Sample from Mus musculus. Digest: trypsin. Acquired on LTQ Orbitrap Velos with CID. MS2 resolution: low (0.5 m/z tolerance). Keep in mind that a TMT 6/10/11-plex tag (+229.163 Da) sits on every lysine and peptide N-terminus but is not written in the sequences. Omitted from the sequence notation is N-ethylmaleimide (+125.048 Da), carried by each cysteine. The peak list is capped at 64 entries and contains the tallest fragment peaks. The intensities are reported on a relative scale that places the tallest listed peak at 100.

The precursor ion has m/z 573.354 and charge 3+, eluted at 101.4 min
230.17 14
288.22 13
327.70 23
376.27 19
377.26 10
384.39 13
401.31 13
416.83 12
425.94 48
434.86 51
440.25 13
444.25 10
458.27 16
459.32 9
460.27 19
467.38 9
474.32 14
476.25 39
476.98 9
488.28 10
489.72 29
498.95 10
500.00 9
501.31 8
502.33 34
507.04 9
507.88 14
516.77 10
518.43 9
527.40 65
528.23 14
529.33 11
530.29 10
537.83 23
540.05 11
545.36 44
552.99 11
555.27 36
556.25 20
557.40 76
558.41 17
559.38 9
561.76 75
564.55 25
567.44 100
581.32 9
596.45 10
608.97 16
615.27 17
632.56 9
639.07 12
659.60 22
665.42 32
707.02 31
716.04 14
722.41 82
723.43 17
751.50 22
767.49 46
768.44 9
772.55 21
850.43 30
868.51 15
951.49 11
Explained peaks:
567.44 parent-H2O+++
722.41 y6+
557.40 b3+
527.40 b8++
434.86 b6++
425.94 y7++
767.49 b5+
476.25 y8++
502.33 y4+
665.42 y5+
707.02 b11-H2O++
850.43 y7+
659.60 b10++
772.55 b12++
558.41 b3+ iso1
723.43 y6+ iso1
608.97 b9++
868.51 b6+
716.04 b11++
288.22 y2+
401.31 y3+
951.49 y8+
498.95 b7++
444.25 b2+
518.43 b8-H2O++
581.32 y10++
768.44 b5+ iso1
Candidate sequences: {"ITIPLTQGYTILR": "99%"}
Theoretical neutral mass: 1717.0341 Da; Matched intensity: 57%; Backbone bonds with an ion: 10 of 12; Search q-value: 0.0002; Protein match: Beta-galactosidase-1-like protein 2 (Glb1l2, Q3UPY5); Location: 470-482; Protein's organism: Mus musculus; Order taken from the database: I1-T2, P4-L5